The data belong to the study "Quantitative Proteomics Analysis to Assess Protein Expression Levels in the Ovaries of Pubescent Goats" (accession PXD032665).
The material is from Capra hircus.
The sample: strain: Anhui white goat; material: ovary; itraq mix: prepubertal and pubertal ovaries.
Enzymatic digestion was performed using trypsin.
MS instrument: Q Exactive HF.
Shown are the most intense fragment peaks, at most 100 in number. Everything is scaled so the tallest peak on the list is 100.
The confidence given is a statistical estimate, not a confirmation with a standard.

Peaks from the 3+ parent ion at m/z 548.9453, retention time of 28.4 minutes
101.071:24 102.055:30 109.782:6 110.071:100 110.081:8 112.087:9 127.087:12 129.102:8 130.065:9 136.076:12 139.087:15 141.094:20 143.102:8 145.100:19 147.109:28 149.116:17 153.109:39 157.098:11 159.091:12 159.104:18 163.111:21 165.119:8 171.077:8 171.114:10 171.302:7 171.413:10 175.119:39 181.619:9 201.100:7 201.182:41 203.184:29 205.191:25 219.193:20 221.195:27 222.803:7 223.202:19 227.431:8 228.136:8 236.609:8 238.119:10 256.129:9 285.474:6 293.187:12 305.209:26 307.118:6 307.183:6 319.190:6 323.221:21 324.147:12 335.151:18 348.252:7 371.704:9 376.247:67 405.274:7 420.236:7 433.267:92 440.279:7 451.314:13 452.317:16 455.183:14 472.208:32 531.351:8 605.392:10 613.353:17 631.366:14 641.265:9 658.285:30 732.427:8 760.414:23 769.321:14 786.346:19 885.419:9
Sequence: [+304.2054]-AGPTEVQWHC[+57.0215]R, probability 99%
Mods: an iTRAQ 8-plex tag on the N-terminus and carbamidomethylation on C10 | Molecular formula: C64[13C]7H109N22[15N]O20S | Calculated monoisotopic mass: 1643.8145 Da | Mass error: -0.3 ppm | Share of listed intensity explained: 49% | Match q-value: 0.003 | Termini: one end was not made by the enzyme | Residues the ladder does not order: P3-T4
Assignments:
175.119: y1 +R
335.151: y2 +C[+57.0215]
472.208: y3 +H
236.609: y3^2
658.285: y4 +W
786.346: y5 +Q
885.419: y6 +V
376.247: b1 +[+304.2054]-A
433.267: b2 +G
631.366: b4 +PT
760.414: b5 +E
455.183: y3-NH3
641.265: y4-NH3
769.321: y5-NH3
613.353: b4-H2O
348.252: a1
405.274: a2
228.136: internal-VQ
238.119: internal-GPT-H2O
256.129: internal-GPT
324.147: internal-WH
101.071: imm Q
102.055: imm E
110.071: imm H
112.087: imm R-NH3
159.091: imm W